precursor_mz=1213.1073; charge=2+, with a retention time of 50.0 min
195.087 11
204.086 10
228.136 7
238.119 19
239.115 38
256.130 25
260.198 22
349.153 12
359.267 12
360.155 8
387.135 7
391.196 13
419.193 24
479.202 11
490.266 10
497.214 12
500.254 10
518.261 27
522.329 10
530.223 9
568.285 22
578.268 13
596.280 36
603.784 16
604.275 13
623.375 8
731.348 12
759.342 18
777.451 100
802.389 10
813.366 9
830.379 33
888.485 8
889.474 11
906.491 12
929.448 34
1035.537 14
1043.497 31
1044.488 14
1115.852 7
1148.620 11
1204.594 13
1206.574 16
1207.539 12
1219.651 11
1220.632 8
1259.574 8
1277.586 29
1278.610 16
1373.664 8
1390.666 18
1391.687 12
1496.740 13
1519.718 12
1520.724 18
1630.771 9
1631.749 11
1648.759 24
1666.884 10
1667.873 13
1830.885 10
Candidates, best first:
1. HTGSNVYAVNYALEDPGTYILK - 0.98
Explained intensity: 62%; Bond coverage: 12 of 21; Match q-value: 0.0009; Observed mass: 2424.200 Da; Order not shown by the fragments: H1-T2, G3-N5, D15-I20, L21-K22
Labelled peaks:
238.12,int PGT-H2O
239.12,b2
256.13,int PGT
260.20,y2
349.15,int NYA
419.19,int PGTY
479.20,b5-H2O
497.21,b5
568.29,a6
578.27,b6-H2O
596.28,b6
603.78,b11++
731.35,a7
759.34,b7
802.39,a8
813.37,b8-NH3
830.38,b8
888.49,y8-H2O
889.47,y8-NH3
906.49,y8
929.45,b9
1035.54,y9
1043.50,b10
1148.62,y10
1204.59,parent-NH3++
1206.57,b11
1219.65,y11
1259.57,b12-H2O
1277.59,b12
1373.66,b13-NH3
1390.67,b13
1496.74,y13
1519.72,b14
1520.72,b14 M+1
1666.88,y15
1667.87,y15 M+1

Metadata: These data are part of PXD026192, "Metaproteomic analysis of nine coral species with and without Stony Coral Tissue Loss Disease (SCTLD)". Experimental condition: organism: Pseudodiploria strigosa; material: coral nubbin (tissue with skeleton). Proteolytic enzyme: trypsin. Recorded on Orbitrap Fusion Lumos.